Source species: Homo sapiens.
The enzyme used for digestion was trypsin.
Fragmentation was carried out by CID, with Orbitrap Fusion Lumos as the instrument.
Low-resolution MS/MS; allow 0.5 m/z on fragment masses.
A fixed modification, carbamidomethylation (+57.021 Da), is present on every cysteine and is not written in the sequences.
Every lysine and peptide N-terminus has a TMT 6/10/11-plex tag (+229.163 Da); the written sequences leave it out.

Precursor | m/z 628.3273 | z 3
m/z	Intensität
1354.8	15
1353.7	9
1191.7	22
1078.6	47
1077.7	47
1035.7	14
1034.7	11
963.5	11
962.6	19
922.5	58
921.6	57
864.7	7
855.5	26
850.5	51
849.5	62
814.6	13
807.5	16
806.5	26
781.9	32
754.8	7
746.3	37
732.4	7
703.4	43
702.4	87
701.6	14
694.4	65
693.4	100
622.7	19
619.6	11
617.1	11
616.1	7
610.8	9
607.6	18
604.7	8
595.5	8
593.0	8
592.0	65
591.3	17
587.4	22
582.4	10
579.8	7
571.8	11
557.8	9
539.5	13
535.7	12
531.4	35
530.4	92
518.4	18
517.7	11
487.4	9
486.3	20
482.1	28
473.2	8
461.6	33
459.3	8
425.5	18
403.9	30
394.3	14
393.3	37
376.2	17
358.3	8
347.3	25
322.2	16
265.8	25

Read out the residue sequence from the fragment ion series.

The neutral mass of the precursor (m/z 628.3273, 3+) is 1881.960 Da.

The y-ion series, read from the C-terminus, with a start of 19.018 (water plus a proton):
y2 322.2: +303.2 = a gap (could be F + R, or M(+15.99) + R, in either order)
y3 393.3: +71.1 = A
y4 530.4: +137.1 = H
y5 693.4: +163.0 = Y
y6 806.5: +113.1 = L/I
y7 921.6: +115.1 = D
y8 1034.7: +113.1 = L/I
Taking the last y ion from MH+ leaves 848.3 = a gap of unknown composition

Beginning at a proton (1.007), read the b ions from the N-terminus:
b1 358.3: +357.3 = Q with the terminal +229.16
b2 486.3: +128.0 = Q
b3 587.4: +101.1 = T
b4 702.4: +115.0 = D
b5 849.5: +147.1 = F
b6 962.6: +113.1 = L/I
b7 1077.7: +115.1 = D
b9 1353.7: +276.0 = a gap (could be E + F, or E + M(+15.99), or L/I + Y, in either order)

Reading, N- to C-terminus: QQTDFLDLYHA<303.2> (unresolved stretches are given as masses). Leu and Ile weigh the same, so both are written L.

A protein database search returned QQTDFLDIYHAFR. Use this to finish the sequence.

FR accounts for the 303.2 gap (calc. 303.170).
Whole peptide: calculated 1881.958 Da, measured 1881.960.

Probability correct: 99%
Annotation: 265.8 is y4^2, 322.2 is y2, 347.3 is y5^2, 358.3 is b1, 376.2 is y3-17, 393.3 is y3, 394.3 is y3 iso1, 403.9 is y6^2, 425.5 is b5^2, 461.6 is y7^2, 482.1 is b6^2, 486.3 is b2, 517.7 is y8^2, 530.4 is y4, 531.4 is y4 iso1, 539.5 is b7^2, 582.4 is y9-18^2, 587.4 is b3, 591.3 is y9^2, 622.7 is precursor-18^3, 693.4 is y5, 702.4 is b4, 703.4 is b4 iso1, 746.3 is b10^2, 806.5 is y6, 807.5 is y6 iso1, 849.5 is b5, 921.6 is y7, 962.6 is b6, 963.5 is b6 iso1, 1034.7 is y8, 1077.7 is b7, 1353.7 is b9